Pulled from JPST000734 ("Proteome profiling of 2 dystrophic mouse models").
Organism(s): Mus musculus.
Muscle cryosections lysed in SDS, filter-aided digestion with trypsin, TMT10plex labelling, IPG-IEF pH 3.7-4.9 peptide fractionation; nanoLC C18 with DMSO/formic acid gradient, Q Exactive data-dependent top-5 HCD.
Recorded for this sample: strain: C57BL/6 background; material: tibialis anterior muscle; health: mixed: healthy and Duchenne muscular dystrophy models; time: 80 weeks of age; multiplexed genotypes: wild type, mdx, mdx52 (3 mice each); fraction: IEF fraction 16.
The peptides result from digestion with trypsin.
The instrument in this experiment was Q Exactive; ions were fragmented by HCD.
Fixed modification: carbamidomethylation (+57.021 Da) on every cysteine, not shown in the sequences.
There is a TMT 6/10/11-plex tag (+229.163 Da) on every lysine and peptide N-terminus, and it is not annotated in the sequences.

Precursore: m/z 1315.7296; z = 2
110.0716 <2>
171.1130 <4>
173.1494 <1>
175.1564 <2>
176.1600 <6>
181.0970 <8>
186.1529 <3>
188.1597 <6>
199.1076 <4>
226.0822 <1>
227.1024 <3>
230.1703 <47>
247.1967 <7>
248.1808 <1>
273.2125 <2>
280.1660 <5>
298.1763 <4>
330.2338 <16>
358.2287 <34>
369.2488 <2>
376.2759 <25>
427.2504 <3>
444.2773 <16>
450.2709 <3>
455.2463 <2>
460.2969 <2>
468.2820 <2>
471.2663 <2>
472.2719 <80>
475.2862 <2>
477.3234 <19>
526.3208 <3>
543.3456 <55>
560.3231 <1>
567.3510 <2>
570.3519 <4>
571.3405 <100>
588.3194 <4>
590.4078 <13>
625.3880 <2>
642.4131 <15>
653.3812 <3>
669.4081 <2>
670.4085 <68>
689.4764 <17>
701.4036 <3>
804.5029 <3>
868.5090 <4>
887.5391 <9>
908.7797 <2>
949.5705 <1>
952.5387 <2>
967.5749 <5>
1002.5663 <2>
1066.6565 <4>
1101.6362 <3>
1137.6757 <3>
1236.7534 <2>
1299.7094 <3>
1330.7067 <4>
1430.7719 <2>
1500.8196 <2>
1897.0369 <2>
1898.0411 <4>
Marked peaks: y1 +K at 376.2759 | y2 +T at 477.3234 | y3 +L at 590.4078 | y4 +V at 689.4764 | y5 +D at 804.5029 | b1 +Q at 358.2287 | b2 +N at 472.2719 | b3 +V at 571.3405 | b4 +V at 670.4085 | b6 +PT at 868.5090 | b7 +V at 967.5749 | b9 +VA at 1137.6757 | b10 +V at 1236.7534 | y2-NH3 at 460.2969 | y6-CH4SO at 887.5391 | y7-CH4SO at 1002.5663 | y8-CH4SO at 1101.6362 | y11-CH4SO at 1330.7067 | y13-CH4SO at 1500.8196 | y17-CH4SO at 1897.0369 | b2-NH3 at 455.2463 | b4-NH3 at 653.3812 | b7-H2O at 949.5705 | a1 at 330.2338 | a2 at 444.2773 | a3 at 543.3456 | a4 at 642.4131 | internal-VA at 171.1130 | internal-PT-H2O at 181.0970 | internal-PT at 199.1076 | internal-VPT-H2O at 280.1660 | internal-VPT at 298.1763 | internal-VVAV at 369.2488 | internal-PTVVA at 468.2820 | internal-PTVVAV at 567.3510 | cleaved tag at 230.1703 | y17-CH4SO iso1 at 1898.0411
Hits:
#1 QNVVPTVVAVGGDVDM[Oxidation]DVLTK - 99%
Mods: oxidation on M16; Monoisotopic mass: 2629.4402 Da; Explained intensity: 88%; Bond coverage: 13 of 20; Source protein: Collagen alpha-2(VI) chain (Col6a2, Q02788); Protein positions: 982-1002; Species: Mus musculus; Observed mass: 2629.445 Da